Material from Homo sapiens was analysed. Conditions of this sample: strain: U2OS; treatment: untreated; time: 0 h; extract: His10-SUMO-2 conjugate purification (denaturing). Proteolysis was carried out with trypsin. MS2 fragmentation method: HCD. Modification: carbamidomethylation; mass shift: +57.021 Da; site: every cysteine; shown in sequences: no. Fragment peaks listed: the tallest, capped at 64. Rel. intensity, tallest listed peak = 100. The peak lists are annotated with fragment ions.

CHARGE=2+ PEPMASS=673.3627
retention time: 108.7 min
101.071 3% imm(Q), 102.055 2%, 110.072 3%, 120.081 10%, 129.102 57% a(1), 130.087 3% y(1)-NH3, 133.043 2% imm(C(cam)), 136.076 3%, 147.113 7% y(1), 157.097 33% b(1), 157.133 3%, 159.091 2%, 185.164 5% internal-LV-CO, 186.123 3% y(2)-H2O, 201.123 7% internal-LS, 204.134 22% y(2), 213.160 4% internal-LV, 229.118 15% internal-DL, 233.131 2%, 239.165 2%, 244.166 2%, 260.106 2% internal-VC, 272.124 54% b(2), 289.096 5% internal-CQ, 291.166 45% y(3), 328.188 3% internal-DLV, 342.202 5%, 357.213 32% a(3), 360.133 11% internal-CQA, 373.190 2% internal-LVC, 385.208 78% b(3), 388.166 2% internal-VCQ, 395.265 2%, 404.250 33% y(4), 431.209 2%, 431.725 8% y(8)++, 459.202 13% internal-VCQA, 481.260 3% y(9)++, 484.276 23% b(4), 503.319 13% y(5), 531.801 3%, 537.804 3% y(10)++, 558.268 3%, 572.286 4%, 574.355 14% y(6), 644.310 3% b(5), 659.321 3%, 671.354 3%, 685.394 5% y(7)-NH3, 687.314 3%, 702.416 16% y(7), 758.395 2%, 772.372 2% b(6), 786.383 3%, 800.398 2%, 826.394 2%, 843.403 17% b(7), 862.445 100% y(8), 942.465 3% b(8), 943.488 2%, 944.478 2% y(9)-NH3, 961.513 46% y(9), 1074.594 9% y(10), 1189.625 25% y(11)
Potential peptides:
- (carb)-IDLVCQAVLSGK	confident
Modified residues: carbamylation on the N-terminus
Mass error: +2.8 ppm
Share of listed intensity explained: 91%
Backbone bonds with an ion: 11 of 11
Taxon: Homo sapiens
Residues the ladder does not order: none